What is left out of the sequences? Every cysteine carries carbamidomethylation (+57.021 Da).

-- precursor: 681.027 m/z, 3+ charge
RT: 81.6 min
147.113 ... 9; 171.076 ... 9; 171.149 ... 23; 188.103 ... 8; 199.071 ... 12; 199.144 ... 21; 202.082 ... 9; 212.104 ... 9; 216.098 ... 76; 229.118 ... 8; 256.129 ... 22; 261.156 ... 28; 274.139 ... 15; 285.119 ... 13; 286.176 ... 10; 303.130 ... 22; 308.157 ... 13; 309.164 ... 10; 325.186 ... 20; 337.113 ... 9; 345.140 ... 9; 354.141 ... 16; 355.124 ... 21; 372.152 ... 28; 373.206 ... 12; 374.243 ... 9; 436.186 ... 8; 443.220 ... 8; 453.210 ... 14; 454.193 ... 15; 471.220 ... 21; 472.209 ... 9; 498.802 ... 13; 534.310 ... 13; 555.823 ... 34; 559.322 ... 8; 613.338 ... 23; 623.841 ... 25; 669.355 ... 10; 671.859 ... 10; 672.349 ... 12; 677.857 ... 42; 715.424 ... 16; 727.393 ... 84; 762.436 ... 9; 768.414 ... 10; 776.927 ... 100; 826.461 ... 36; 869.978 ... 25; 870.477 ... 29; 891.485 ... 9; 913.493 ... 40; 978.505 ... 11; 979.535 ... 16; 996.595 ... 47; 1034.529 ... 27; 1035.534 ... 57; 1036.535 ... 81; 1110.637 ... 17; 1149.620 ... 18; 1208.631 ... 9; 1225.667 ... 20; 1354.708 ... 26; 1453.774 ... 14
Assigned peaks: [(776.927, "y14^2"), (727.393, "y13^2"), (216.098, "b2"), (996.595, "y9"), (677.857, "y12^2"), (913.493, "y17^2"), (826.461, "y15^2"), (555.823, "y10^2"), (870.477, "y16^2+i"), (372.152, "b4-H2O"), (261.156, "y2"), (1354.708, "y12"), (869.978, "y16^2"), (171.149, "int(VV-CO)"), (613.338, "y11^2"), (303.130, "b3"), (256.129, "int(SSV-H2O)"), (199.144, "int(VV)"), (471.220, "b5-H2O"), (1225.667, "y11"), (1110.637, "y10"), (715.424, "y6"), (274.139, "int(SSV)"), (1453.774, "y13"), (498.802, "y9^2"), (285.119, "b3-H2O"), (199.071, "b2-NH3"), (373.206, "int(SSVV)"), (768.414, "y14-NH3^2"), (669.355, "b7-H2O"), (286.176, "int(SVV)"), (212.104, "int(NP)"), (147.113, "y1"), (202.082, "int(NS)"), (374.243, "y3"), (1208.631, "y11-NH3"), (472.209, "b5-NH3"), (188.103, "a2"), (229.118, "int(VE)"), (559.322, "y5")]
Peptide call: TNSSVVVEDNPAIRGQINK [confident, 99%]
Molecular formula: C85H145N27O31
Explained intensity: 69%
Cleavages seen: 14 of 18
From protein: Large ribosomal subunit protein uL30 (rpmD, P0A0F9)
Neutral mass: 2040.059 Da
Stretches of unproven order: T1-N2, P11-I13, G15-Q16

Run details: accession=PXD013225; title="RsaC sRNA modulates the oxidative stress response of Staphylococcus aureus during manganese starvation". Sample from Staphylococcus aureus. Experimental condition: material: cytoplasmic proteins; method: label-free nanoLC-MS/MS. Protease: trypsin.